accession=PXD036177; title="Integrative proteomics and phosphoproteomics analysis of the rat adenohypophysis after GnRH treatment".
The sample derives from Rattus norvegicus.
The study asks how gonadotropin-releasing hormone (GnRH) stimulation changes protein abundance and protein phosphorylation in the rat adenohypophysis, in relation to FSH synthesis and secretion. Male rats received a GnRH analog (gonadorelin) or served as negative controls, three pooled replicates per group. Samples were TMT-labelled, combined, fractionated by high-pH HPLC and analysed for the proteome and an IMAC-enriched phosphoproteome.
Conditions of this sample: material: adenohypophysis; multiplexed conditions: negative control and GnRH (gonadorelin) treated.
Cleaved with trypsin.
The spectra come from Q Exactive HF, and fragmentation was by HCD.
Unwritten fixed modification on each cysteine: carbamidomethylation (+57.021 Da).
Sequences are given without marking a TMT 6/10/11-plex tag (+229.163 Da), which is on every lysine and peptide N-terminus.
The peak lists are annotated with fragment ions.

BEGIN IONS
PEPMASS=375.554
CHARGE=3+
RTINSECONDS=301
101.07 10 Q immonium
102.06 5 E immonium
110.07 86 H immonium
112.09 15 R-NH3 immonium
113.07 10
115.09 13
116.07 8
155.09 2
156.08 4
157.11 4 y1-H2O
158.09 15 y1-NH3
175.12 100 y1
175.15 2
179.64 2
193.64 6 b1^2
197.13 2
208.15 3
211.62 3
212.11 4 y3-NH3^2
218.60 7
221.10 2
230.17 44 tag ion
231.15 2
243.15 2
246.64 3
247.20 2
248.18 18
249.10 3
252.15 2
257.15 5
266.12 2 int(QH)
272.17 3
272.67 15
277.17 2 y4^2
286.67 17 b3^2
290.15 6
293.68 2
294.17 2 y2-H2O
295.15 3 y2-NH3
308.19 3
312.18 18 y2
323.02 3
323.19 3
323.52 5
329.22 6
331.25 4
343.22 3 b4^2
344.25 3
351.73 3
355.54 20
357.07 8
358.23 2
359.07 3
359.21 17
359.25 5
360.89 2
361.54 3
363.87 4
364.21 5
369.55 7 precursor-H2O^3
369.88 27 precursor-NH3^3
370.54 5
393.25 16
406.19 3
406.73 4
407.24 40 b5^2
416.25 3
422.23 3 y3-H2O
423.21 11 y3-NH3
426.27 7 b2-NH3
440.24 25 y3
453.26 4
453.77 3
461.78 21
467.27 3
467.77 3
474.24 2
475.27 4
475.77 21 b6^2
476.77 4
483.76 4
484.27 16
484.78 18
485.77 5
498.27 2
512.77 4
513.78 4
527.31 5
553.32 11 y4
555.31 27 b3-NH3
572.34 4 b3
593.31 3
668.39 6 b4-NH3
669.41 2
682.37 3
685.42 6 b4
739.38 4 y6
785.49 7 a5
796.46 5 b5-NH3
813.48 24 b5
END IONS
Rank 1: RGEIQHR - near certain, 99%
Molecular formula: C44[13C]4H82N17[15N]O13
Cleavages seen: 5 of 6
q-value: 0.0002
Precursor neutral mass: 1123.640 Da